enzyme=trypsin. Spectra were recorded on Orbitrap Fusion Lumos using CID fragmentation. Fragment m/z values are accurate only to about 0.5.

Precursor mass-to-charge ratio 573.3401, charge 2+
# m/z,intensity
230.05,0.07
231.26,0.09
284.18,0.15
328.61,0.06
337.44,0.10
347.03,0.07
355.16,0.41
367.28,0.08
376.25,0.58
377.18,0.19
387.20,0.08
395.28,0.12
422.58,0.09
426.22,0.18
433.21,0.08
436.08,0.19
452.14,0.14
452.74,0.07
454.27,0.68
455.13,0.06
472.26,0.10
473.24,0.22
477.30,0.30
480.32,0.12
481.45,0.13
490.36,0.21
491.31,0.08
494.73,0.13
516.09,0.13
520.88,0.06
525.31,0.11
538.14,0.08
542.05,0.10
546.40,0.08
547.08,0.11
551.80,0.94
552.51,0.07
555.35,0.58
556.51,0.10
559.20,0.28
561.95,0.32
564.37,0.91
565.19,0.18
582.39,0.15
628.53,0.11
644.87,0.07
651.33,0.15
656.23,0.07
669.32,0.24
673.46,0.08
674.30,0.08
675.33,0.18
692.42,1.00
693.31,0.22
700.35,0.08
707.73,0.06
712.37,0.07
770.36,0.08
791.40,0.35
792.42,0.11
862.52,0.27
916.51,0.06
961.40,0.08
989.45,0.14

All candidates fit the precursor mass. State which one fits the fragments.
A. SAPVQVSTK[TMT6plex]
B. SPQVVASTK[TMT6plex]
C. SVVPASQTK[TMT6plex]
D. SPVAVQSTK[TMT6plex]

Option D. Match counts for b and y ions: 9 for A, 9 for B, 8 for C and 15 for D.

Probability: 0.99
Identified fragments:
m/z 376.25: y1
m/z 477.30: y2
m/z 692.42: y4
m/z 791.40: y5
m/z 862.52: y6
m/z 481.45: y7²⁺
m/z 284.18: b3
m/z 355.16: b4
m/z 454.27: b5
m/z 582.39: b6
m/z 669.32: b7
m/z 770.36: b8
m/z 520.88: y8-H2O²⁺
m/z 651.33: b7-H2O
m/z 426.22: a5
m/z 377.18: y1+i
m/z 455.13: b5+i
m/z 693.31: y4+i
m/z 792.42: y5+i